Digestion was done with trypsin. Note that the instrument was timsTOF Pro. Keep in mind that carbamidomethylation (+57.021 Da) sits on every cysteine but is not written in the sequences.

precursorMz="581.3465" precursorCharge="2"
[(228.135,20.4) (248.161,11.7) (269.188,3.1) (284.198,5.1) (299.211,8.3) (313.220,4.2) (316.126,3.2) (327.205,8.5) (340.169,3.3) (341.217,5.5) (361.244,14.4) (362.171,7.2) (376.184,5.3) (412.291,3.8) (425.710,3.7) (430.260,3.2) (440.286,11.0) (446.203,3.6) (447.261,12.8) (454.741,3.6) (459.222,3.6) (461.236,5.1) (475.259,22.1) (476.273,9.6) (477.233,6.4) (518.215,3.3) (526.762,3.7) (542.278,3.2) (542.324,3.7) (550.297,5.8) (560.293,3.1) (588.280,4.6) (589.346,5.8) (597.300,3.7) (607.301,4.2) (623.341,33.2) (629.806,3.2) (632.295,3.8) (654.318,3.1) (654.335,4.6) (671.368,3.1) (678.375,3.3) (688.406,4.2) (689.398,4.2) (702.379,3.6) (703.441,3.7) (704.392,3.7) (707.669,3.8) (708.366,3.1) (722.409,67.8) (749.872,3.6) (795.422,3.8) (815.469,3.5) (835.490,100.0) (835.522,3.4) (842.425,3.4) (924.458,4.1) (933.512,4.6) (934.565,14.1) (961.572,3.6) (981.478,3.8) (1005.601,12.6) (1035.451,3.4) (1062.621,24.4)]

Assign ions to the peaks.
248.161	y2 +TK
361.244	y3 +I
476.273	y4 +D
623.341	y5 +F
722.409	y6 +V
835.490	y7 +I
934.565	y8 +V
1005.601	y9 +A
1062.621	y10 +G
228.135	b3 +VGA
327.205	b4 +V
440.286	b5 +I
704.392	y6-H2O
412.291	a5
284.198	internal AVI
341.217	internal GAVI
362.171	internal VFD
475.259	internal IVFD
477.233	internal FDIT

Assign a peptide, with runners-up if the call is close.
VGAVIVFDITK
Est. probability: 99%

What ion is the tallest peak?
Peak m/z 835.490 -> y7: the last 7 residues (IVFDITK), charge 1+.

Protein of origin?
SCP2 domain-containing protein (EDS130_LOCUS9681, A0A813ZIQ4, Adineta ricciae), residues 29 to 39; number of other genes with the same peptide: 2.